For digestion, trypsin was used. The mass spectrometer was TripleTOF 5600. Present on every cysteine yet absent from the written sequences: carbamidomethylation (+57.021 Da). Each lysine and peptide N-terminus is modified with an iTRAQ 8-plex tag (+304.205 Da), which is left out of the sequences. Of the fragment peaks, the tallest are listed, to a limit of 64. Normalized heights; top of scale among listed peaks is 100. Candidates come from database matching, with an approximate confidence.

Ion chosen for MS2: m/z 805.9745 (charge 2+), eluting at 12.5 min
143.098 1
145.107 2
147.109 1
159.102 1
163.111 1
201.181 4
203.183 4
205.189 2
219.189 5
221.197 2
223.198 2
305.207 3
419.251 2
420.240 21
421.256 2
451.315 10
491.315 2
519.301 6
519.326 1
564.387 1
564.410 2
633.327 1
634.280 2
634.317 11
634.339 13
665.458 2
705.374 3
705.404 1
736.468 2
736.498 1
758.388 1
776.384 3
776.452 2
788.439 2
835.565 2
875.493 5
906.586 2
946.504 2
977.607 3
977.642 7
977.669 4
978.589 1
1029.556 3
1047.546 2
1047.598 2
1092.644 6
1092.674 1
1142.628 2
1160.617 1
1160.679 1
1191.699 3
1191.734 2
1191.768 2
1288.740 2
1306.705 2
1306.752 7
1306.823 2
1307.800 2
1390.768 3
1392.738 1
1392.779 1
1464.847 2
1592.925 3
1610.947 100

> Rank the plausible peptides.
DVN(deam)AAVATIK
Reliability: confident, 99%
Alternative assignments: n/a

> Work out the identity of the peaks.
420.240 (b1), 634.339 (b3), 451.315 (y1), 977.642 (y7), 1092.644 (y8), 519.301 (b2), 875.493 (b6), 705.374 (b4), 1029.556 (b8-H2O), 665.458 (y3), 835.565 (y5), 906.586 (y6), 1047.546 (b8), 564.410 (y2), 946.504 (b7), 1142.628 (b9-H2O), 491.315 (a2), 1191.734 (y9), 736.498 (y4), 758.388 (b5-H2O)

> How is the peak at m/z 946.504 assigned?
m/z 946.504 is labelled b7, which refers to the first 7 residues (DVNAAVA), charge 1+.